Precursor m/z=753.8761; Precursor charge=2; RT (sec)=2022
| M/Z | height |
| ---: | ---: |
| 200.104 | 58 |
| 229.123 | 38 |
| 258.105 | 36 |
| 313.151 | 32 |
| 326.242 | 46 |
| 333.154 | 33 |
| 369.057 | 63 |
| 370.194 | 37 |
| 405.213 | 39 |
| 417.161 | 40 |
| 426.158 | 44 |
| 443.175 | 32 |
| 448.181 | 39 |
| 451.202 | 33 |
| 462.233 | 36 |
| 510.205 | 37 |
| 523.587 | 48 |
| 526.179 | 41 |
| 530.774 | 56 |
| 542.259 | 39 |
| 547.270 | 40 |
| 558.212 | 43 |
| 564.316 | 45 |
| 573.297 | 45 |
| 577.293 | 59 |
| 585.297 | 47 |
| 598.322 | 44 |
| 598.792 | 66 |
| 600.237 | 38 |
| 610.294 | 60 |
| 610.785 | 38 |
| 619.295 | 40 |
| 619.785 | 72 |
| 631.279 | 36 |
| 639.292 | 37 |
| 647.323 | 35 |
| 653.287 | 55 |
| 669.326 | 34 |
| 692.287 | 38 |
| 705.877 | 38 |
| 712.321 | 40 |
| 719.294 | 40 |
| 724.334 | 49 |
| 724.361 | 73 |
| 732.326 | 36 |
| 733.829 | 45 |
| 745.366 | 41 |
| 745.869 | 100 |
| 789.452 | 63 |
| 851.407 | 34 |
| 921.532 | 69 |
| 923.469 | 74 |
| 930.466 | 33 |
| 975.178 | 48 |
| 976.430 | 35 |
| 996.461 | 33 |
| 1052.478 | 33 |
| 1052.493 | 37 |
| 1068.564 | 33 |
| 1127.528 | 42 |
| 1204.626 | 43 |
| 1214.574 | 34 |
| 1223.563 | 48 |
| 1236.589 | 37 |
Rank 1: VAVGQEQAFSVN(+0.98)TR, probability 0.25
Neutral mass: 1505.738 Da
Ion assignments:
577.293 y5
724.361 y6 +F
923.469 y8 +QA
462.233 y8^2+
1052.493 y9 +E
619.295 y11^2+ +GQ
930.466 b9
610.294 y11-18^2+
610.785 y11-17^2+
1214.574 b12-17
745.366 precursor-17^2+

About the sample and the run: Sample origin: Homo sapiens. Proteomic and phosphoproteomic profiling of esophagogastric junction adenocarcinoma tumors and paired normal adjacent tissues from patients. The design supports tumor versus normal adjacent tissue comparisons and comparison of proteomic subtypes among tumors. Experimental condition: material: esophagogastric junction tissue. Protein digestion was performed with trypsin. Data acquired on autoflex.